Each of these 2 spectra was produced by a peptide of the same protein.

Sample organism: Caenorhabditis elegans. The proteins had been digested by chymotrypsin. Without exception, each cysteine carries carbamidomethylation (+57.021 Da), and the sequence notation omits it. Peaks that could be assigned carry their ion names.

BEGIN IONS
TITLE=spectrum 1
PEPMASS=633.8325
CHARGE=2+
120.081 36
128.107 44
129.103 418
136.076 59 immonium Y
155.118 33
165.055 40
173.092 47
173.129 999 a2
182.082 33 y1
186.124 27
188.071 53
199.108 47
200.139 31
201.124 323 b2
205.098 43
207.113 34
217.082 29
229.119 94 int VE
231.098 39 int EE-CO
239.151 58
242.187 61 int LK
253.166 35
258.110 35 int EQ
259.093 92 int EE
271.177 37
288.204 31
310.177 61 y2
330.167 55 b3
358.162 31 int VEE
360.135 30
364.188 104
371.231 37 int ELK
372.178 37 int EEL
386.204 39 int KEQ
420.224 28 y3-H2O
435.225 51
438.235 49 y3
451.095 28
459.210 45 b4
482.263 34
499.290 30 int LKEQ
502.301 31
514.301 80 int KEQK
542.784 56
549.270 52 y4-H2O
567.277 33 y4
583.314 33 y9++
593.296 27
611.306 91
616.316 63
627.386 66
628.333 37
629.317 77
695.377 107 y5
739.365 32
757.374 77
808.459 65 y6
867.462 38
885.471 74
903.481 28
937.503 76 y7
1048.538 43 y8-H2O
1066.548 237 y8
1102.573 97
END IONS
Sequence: TVEELKEQKY (firm)

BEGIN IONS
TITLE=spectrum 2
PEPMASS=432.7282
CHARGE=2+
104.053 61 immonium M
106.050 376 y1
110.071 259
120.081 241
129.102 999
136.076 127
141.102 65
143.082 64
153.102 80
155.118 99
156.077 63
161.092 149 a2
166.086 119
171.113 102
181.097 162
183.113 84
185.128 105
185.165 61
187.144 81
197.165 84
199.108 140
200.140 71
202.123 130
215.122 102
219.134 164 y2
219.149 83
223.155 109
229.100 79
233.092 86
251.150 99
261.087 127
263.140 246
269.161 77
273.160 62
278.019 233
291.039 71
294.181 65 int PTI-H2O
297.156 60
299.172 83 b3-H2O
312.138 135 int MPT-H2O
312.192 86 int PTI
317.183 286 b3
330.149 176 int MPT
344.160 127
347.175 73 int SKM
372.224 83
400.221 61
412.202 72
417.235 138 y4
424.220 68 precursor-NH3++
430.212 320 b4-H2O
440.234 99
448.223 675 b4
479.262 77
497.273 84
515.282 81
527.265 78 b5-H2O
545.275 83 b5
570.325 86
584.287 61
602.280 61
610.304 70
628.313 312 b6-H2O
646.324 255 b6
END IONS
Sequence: TSKMPTIS (firm)

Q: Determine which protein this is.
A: Vitellogenin-6 (vit-6, P18948).